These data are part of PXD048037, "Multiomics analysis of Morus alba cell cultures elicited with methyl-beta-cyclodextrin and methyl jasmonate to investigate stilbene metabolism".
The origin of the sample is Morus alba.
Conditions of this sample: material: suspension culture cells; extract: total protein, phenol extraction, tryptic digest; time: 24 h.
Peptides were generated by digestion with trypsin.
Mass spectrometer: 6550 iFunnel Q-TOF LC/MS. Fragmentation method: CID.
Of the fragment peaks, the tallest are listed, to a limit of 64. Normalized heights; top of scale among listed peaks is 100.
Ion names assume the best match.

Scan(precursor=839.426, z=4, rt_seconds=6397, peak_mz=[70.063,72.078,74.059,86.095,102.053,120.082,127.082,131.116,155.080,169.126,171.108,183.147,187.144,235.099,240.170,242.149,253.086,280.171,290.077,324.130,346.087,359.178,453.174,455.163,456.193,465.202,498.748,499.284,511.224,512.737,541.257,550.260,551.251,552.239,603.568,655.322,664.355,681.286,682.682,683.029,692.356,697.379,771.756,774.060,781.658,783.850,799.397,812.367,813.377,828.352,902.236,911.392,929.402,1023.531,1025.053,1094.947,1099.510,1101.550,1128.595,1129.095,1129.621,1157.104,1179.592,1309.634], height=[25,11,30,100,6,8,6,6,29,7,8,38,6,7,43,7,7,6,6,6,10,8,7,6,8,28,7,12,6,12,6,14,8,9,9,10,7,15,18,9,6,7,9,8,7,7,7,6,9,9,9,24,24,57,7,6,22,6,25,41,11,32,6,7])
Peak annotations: y(1) 2+ = 74.059, y(19) 2+ = 1023.531, y(19) 3+ = 682.682, y(21) 2+ = 1128.595, y(22) 2+ = 1157.104, b(3) = 324.130, b(4) = 453.174, b(5) = 552.239, b(6) = 681.286, b(7) = 828.352, b(8) = 929.402, b(8) 2+ = 465.202, b(10) = 1099.510, b(10) 2+ = 550.260, b(12) = 1309.634, b(12) 2+ = 655.322, b(8)-H2O = 911.392, b(8)-H2O 2+ = 456.193, b(9)-H2O 2+ = 512.737, b(10)-H2O 2+ = 541.257, internal GP = 155.080, internal QI = 242.149, internal DDD = 346.087, immonium P = 70.063, immonium V = 72.078, immonium L/I = 86.095, immonium F = 120.082, y(21) 2+ isotope = 1129.095
Best hit: DHAEVEFTIGPIPVDDDIGKEIATQITTAMK (90%)
PTMs: none | Formula: C147H236N36O51S | Share of listed intensity explained: 64% | Protein match: alpha-mannosidase (L484_008682, W9R0T3) | Position in protein: 578-608 | Observed mass: 3353.675 Da